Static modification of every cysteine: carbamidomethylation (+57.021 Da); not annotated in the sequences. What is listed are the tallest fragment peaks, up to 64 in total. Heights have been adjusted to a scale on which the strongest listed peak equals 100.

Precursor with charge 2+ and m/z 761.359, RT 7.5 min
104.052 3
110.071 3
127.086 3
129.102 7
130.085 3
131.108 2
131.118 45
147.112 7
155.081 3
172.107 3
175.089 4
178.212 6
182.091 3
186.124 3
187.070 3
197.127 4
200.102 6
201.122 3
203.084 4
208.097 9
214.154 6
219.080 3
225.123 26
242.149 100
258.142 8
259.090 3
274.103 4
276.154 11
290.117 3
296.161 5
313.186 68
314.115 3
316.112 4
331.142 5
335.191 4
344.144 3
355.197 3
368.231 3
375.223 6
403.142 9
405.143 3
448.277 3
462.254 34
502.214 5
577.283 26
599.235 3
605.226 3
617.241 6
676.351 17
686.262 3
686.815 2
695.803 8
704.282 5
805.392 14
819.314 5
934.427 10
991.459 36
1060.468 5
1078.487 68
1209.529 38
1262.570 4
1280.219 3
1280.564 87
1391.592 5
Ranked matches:
* LQAMSGEEVDSVEK, probability 99%
Elemental formula: C62H104N16O26S
Monoisotopic mass: 1520.7028 Da
Matched intensity: 81%
Cleavages seen: 12 of 13
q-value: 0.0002
Observed mass: 1520.703 Da
Residues the ladder does not order: L1-Q2
Peak annotations: imm. M 104.052; y1-H2O 129.102; y1-NH3 130.085; y1 147.112; internal-QA-CO 172.107; internal-AM-CO 175.089; internal-GE 187.070; internal-QA 200.102; internal-AM 203.084; a2 214.154; internal-MS 219.080; b2-NH3 225.123; b2 242.149; y2-H2O 258.142; internal-EE 259.090; internal-SGE 274.103; y2 276.154; internal-AMS 290.117; b3-NH3 296.161; b3 313.186; internal-GEE 316.112; internal-QAM 331.142; internal-EVD 344.144; y3 375.223; internal-SGEE 403.142; internal-MSGE 405.143; y4 462.254; y5 577.283; y6 676.351; y7 805.392; y8 934.427; y9 991.459; b10 1060.468; y10 1078.487; y11 1209.529; y12 1280.564; y13-NH3 1391.592

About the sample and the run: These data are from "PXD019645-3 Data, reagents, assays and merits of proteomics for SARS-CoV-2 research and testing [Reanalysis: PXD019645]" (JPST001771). Conditions of this sample: material: cells. The digestion used trypsin. Instrument: Orbitrap Fusion Lumos.